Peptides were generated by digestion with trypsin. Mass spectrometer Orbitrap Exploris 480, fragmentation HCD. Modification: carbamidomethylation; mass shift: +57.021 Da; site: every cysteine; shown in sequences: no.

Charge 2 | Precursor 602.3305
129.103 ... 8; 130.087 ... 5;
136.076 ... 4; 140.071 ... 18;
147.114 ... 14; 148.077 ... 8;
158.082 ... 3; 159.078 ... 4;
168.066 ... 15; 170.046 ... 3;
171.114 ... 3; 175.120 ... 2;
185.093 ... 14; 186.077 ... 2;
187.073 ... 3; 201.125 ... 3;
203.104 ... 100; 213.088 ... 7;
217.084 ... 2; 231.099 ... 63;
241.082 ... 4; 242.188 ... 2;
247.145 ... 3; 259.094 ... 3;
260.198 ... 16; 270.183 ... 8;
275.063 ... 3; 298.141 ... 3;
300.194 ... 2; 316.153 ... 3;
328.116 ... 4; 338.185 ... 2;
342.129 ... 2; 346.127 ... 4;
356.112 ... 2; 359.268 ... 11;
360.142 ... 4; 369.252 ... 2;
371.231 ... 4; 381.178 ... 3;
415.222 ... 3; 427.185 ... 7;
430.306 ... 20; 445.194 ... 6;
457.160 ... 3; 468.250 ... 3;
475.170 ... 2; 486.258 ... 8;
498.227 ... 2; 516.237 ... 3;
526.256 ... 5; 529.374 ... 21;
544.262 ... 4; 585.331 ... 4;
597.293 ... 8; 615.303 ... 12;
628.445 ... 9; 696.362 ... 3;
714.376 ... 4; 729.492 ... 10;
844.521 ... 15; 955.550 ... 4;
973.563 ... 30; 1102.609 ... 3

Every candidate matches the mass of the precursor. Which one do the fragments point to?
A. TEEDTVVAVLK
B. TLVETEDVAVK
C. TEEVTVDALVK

Option A. Matches (b and y ions) = 13 for A, 2 for B and 8 for C.

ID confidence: secure
Labelled peaks: {"129.103": "y1-18", "130.087": "y1-17", "147.114": "y1", "171.114": "internal VA", "201.125": "internal TV", "203.104": "a2", "213.088": "b2-18", "217.084": "internal DT", "231.099": "b2", "241.082": "internal EE-18", "242.188": "y2-18", "259.094": "internal EE", "260.198": "y2", "270.183": "internal VVA", "298.141": "internal DTV-18", "300.194": "internal TVV", "316.153": "internal DTV", "328.116": "internal EDT-18", "342.129": "b3-18", "346.127": "internal EDT", "359.268": "y3", "360.142": "b3", "369.252": "internal VVAV", "371.231": "internal TVVA", "415.222": "internal DTVV", "430.306": "y4", "445.194": "internal EDTV", "457.160": "b4-18", "475.170": "b4", "529.374": "y5", "628.445": "y6", "729.492": "y7", "844.521": "y8", "955.550": "y9-18", "973.563": "y9", "1102.609": "y10"}